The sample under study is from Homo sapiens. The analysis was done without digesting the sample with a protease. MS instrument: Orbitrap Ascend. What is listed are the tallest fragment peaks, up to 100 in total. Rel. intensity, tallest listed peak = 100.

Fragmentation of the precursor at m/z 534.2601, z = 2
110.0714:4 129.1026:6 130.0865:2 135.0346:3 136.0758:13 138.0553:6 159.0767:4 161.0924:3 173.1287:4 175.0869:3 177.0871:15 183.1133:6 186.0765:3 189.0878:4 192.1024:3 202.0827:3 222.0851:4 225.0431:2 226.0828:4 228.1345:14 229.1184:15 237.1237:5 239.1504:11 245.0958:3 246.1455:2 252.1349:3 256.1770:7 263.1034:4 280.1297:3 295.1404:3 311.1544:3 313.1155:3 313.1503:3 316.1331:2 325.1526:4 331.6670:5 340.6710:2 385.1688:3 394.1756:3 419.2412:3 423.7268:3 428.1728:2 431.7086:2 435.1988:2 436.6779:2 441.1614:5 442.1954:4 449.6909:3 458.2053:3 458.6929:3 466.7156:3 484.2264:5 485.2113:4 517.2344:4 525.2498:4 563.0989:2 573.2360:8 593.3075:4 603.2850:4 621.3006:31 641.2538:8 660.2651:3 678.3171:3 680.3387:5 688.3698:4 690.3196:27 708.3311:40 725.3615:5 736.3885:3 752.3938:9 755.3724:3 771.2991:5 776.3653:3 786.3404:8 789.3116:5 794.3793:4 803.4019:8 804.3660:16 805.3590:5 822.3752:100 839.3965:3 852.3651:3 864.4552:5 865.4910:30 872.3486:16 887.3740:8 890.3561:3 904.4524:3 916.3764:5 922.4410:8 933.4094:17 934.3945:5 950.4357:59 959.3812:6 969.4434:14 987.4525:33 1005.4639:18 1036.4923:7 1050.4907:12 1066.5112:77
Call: VRYDSSNQV
Est. probability: 99%
Precursor error: +1.2 ppm
Bond coverage: 6 of 8
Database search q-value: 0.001
From protein: Methyl-CpG-binding domain protein 3 (MBD3, O95983)
Precursor neutral mass: 1066.506 Da
Order not shown by the fragments: V1-R2, D4-S5
Fragment annotation: 136.0758 Imm-Y; 202.0827 int. SN; 228.1345 y(2)-H2O; 229.1184 y(2)-NH3; 239.1504 b(2)-NH3; 246.1455 y(2); 256.1770 b(2); 311.1544 b(5)^2+; 419.2412 b(3); 435.1988 int. RYD; 466.7156 b(8)-H2O^2+; 525.2498 precursor-H2O^2+; 593.3075 a(5); 603.2850 b(5)-H2O; 621.3006 b(5); 680.3387 a(6); 690.3196 b(6)-H2O; 708.3311 b(6); 794.3793 a(7); 804.3660 b(7)-H2O; 822.3752 b(7); 922.4410 a(8); 933.4094 b(8)-NH3; 950.4357 b(8)